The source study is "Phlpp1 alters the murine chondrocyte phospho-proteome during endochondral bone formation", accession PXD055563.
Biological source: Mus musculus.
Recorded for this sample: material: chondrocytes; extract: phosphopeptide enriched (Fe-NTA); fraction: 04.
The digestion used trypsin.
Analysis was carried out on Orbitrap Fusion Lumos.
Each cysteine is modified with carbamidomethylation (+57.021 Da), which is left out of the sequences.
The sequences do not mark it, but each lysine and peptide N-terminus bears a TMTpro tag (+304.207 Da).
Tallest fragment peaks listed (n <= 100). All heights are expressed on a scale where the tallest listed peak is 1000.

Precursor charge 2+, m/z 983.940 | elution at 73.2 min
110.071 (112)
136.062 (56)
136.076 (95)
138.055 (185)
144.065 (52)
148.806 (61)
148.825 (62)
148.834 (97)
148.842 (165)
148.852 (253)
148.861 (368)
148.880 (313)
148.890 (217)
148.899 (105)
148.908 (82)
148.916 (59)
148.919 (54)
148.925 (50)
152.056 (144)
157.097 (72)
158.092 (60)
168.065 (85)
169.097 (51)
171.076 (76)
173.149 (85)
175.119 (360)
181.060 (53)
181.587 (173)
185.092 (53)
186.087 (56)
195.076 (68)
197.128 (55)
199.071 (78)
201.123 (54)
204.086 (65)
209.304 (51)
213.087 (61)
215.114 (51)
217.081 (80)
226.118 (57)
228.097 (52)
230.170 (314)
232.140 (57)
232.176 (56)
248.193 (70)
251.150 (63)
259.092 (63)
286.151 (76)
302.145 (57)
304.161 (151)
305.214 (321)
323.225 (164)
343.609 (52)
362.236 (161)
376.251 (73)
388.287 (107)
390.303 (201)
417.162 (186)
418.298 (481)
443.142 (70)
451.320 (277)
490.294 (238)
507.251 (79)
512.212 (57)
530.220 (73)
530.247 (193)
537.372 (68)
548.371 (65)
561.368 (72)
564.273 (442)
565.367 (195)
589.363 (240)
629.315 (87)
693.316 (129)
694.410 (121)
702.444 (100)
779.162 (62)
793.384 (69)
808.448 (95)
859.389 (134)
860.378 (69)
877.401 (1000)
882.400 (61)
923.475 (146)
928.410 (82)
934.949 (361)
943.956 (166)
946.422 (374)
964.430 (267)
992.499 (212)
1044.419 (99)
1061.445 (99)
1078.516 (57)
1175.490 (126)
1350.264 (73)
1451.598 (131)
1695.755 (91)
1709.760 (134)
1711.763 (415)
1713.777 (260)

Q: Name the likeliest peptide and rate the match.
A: LFENDS(+79.97)PSEGSTSGR, probability 99%

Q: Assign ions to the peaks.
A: y1-NH3 158.092, y1 175.119, y2-NH3 215.114, y2 232.140, y3-NH3 302.145, whole tag 305.214, a1 390.303, b1 418.298, y5 507.251, a2 537.372, y6 564.273, b2 565.367, y7 693.316, b3 694.410, b4 808.448, y9-H2O 859.389, y9-NH3 860.378, y9 877.401, b5 923.475, p-H3PO4++ 934.949, y10-H3PO4 946.422, b6-H3PO4 992.499, y11-H3PO4 1061.445, y12-H3PO4 1175.490, y14-H3PO4 1451.598

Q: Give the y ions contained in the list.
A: y1, y2, y5, y6, y7 and y9.

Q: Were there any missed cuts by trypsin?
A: Zero missed sites.